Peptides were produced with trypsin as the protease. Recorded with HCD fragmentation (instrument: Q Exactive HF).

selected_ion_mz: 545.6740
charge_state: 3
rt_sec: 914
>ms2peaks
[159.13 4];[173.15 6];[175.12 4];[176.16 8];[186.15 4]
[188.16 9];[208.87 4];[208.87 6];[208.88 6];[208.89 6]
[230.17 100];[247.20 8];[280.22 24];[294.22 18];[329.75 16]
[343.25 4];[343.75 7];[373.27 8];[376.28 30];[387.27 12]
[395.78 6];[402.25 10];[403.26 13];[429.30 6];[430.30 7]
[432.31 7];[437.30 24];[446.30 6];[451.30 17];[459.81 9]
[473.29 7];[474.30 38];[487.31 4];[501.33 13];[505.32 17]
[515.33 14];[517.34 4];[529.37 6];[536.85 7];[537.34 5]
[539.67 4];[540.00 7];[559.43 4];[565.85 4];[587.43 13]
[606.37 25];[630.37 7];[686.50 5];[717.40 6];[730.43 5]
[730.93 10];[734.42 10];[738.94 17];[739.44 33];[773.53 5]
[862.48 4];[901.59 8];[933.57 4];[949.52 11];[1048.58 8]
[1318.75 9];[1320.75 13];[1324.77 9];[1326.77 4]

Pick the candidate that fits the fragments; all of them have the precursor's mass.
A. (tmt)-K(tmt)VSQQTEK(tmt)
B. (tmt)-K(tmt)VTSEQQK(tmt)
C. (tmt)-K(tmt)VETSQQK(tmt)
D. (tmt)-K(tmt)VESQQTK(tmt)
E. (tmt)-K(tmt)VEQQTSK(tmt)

The answer is A. Count of matched b and y ions: 18 for A, 8 for B, 8 for C, 8 for D and 8 for E.

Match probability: 99%
Annotation:
  230.17 intact tag
  376.28 y1+
  606.37 y3+
  294.22 b1++
  451.30 b4++
  505.32 y2+
  515.33 b5++
  587.43 b1+
  387.27 b3++
  949.52 y6+
  734.42 y4+
  1048.58 y7+
  901.59 b4+
  343.75 b2++
  540.00 precursor-NH3+++
  630.37 b7++
  717.40 y4-NH3+
  773.53 b3+
  686.50 b2+
  565.85 b6++
  487.31 y2-H2O+
  539.67 precursor-H2O+++
  862.48 y5+
  559.43 a1+